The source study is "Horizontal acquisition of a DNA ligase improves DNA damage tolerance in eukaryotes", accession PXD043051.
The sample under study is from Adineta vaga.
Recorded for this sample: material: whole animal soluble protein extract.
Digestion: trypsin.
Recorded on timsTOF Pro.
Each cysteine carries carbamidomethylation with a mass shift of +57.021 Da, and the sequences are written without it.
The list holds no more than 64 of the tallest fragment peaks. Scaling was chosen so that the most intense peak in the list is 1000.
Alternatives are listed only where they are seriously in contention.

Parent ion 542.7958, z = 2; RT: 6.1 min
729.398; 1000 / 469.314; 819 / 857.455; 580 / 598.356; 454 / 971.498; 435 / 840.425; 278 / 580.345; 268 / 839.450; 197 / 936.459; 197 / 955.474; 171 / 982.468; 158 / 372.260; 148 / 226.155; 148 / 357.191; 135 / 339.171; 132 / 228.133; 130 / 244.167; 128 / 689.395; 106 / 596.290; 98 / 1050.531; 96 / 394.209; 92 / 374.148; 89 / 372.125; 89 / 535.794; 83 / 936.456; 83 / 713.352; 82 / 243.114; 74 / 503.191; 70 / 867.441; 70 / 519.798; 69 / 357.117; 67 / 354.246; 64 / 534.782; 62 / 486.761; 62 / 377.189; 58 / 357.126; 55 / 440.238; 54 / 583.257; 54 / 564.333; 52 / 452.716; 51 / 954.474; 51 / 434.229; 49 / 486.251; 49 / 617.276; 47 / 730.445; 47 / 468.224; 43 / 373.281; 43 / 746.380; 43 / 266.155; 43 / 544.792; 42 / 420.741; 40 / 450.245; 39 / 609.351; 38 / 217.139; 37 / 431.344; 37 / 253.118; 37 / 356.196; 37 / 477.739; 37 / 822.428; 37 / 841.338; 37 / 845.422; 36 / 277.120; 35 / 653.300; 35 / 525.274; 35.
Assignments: 729.398: y6 | 469.314: y4 | 857.455: y7 | 598.356: y5 | 971.498: y8 | 840.425: y7-NH3 | 580.345: y5-H2O | 839.450: y7-H2O | 372.260: y3 | 226.155: y2-H2O | 339.171: b3-NH3 | 228.133: b2 | 244.167: y2 | 374.148: internal NQM | 503.191: internal NQME | 954.474: y8-NH3 | 486.251: y8^2 | 356.196: b3 | 477.739: y8-NH3^2
Potential peptides:
1) LNQMEPKPK 99%
Modifications: none | Formula: C47H81N13O14S | Theoretical neutral mass: 1083.5747 Da | Explained intensity: 63% | Bonds covered: 7 of 8 | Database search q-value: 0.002 | Measured neutral mass: 1083.577 Da | Order taken from the database: P8-K9